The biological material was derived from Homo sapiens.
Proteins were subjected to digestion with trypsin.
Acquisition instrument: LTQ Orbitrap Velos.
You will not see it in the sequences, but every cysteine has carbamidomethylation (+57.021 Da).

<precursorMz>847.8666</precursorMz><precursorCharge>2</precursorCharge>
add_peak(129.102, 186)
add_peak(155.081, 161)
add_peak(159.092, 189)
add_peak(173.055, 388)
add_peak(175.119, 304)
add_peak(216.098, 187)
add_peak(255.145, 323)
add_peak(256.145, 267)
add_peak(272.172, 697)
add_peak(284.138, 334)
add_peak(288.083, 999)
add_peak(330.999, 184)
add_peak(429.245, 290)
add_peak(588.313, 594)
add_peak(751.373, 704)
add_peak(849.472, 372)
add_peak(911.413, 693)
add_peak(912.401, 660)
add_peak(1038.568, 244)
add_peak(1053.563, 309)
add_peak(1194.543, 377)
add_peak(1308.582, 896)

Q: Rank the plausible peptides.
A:
- DGDVGGPWCYTTNPR, probability 99%

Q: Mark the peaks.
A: 288.083 (b3); 1308.582 (y11); 751.373 (y6); 272.172 (y2); 911.413 (y7); 588.313 (y5); 173.055 (b2); 1194.543 (y9); 284.138 (int(PW)); 255.145 (y2-NH3); 175.119 (y1); 256.145 (int(PW-CO)); 159.092 (imm(W)); 216.098 (int(TN)); 155.081 (int(GP))

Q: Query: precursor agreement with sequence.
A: Calculation gives m/z 847.8650, hence an error of +1.9 ppm.

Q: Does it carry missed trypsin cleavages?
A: Missed sites: 0.

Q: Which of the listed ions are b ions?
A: b2 and b3.

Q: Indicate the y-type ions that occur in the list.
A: y1, y2, y5, y6, y7, y9 and y11.